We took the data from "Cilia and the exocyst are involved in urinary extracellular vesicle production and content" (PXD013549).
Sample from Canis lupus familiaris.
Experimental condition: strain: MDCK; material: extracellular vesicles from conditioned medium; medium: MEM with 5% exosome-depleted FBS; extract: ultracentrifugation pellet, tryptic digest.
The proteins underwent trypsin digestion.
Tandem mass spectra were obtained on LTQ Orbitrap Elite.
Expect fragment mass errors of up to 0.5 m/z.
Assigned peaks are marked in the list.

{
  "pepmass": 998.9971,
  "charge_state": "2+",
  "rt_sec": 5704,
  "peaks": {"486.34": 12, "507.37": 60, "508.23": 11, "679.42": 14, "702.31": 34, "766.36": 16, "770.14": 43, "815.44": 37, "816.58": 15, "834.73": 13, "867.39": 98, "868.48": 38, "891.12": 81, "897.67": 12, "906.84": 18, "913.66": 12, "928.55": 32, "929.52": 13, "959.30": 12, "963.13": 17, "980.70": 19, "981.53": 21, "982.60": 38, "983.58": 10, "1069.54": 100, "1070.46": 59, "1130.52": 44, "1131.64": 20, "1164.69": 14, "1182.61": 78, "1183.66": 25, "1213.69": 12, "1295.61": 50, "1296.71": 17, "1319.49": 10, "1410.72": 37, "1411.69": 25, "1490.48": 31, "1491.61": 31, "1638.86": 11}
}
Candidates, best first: none found